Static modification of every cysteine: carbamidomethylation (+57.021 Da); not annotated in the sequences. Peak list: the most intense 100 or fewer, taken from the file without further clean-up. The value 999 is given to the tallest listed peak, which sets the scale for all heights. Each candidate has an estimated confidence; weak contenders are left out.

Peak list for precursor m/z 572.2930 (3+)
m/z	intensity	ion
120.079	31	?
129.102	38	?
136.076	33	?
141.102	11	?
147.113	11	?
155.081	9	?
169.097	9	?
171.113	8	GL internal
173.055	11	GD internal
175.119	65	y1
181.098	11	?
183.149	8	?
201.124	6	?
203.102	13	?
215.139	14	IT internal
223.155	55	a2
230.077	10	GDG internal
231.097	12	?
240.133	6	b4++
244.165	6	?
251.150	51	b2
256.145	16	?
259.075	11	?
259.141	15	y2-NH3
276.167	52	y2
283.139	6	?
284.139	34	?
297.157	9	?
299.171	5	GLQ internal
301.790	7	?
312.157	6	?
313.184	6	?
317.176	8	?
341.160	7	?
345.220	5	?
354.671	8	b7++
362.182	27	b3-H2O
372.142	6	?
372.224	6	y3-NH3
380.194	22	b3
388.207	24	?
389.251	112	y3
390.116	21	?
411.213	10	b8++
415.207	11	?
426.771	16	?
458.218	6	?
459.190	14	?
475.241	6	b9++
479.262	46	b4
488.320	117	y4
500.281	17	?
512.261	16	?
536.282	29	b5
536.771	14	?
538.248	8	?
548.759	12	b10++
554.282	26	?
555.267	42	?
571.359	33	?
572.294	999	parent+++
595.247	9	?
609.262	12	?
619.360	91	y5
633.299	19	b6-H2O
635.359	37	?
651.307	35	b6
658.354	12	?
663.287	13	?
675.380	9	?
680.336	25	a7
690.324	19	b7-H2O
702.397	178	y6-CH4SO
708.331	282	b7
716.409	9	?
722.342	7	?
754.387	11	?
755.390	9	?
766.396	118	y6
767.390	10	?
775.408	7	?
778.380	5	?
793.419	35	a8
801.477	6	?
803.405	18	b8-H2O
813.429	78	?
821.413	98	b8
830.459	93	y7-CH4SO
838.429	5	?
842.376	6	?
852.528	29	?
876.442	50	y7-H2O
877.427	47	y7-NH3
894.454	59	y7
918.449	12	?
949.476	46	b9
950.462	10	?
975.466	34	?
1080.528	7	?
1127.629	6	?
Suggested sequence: HIEVGDGLQM(+15.99)MVITR
Confidence: 90%
Close rivals: HIEVGDGLQMM(+15.99)VITR - 10%
Mods: oxidation on M10
Share of listed intensity explained: 76%
Neutral mass: 1713.857 Da
Stretches of unproven order: H1-I2

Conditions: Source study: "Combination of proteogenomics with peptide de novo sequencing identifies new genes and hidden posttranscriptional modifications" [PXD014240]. This one is from Sordaria macrospora. Recorded for this sample: strain: R19027 (wild type); genotype: wild type; genome: PRJNA391581; material: mycelium; time: 7 days; medium: BMM liquid medium; method: trypsin digestion, pH 8. The enzyme used for digestion was trypsin.